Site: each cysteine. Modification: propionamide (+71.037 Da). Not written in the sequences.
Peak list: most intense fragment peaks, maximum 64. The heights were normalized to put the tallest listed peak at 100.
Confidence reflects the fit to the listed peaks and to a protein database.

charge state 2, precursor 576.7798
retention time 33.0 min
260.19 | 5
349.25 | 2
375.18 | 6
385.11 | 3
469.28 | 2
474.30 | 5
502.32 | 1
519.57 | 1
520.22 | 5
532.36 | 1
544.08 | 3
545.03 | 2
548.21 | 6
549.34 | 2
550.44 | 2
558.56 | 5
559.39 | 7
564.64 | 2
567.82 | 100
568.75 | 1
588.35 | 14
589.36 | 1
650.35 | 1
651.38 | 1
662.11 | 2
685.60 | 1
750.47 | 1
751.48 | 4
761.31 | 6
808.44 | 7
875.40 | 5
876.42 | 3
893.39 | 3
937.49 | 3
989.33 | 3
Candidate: QSEGYNVDIK - 99%
Calculated monoisotopic mass: 1151.5459 Da
Mass error: -0.7 ppm
Explained intensity: 78%
Precursor neutral mass: 1151.545 Da
Assigned peaks: 260.19 y2 | 375.18 y3 | 474.30 y4 | 588.35 y5 | 751.48 y6 | 808.44 y7 | 937.49 y8 | 893.39 b8 | 385.11 b4-NH3 | 548.21 b5-NH3 | 761.31 b7-NH3 | 875.40 b8-H2O | 567.82 p-H2O++ | 549.34 b5-NH3 M+1 | 589.36 y5 M+1

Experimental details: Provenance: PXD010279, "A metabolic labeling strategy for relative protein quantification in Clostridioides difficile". Sample origin: Clostridioides difficile 630. Sample conditions: strain: 630Δerm; material: cells; extract: cytosolic protein fraction; medium: brain heart infusion (BHI) complex medium; time: late exponential phase; internal standard: 15N-labelled cells grown on 15N-CDCM. The digestion used trypsin. Acquisition: CID on LTQ Orbitrap Velos. Fragment masses are of low resolution, good to about 0.5 m/z.